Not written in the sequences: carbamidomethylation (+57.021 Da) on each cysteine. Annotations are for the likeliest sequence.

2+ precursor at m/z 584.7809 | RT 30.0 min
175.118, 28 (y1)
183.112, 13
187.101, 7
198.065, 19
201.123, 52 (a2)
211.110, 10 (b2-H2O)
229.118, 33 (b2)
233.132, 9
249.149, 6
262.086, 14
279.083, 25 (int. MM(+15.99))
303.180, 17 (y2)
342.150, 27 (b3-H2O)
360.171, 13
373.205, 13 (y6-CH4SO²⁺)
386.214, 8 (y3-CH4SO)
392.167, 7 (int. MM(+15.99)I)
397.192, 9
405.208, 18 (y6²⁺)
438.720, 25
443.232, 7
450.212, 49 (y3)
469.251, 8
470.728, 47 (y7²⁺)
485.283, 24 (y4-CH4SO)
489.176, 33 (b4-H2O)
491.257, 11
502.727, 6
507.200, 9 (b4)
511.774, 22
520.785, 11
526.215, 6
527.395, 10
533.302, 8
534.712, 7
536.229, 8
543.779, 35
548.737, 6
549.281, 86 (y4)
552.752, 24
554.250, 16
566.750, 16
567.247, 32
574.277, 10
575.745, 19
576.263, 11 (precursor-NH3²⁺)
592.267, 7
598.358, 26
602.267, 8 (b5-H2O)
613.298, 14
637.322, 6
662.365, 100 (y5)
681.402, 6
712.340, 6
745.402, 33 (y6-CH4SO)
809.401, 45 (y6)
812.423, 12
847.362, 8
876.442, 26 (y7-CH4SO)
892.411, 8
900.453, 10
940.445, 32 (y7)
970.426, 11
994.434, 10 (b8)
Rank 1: EVMM(+15.99)IVM(+15.99)QR
Confidence: 0.99
Calculated monoisotopic mass: 1167.5450 Da; Precursor error: +1.9 ppm; Neutral mass: 1167.547 Da

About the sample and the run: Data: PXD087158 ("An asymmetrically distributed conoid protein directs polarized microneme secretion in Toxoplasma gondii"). Organism of origin: Toxoplasma gondii ME49. Biotinylated proteins enriched on streptavidin magnetic beads, separated by SDS-PAGE, in-gel reduced, alkylated and trypsin-digested; peptides analysed by LC-MS/MS on Orbitrap Astral and Orbitrap Eclipse. Recorded for this sample: extract: streptavidin enrichment of biotinylated proteins, in-gel tryptic digest. Protease for the digest: trypsin.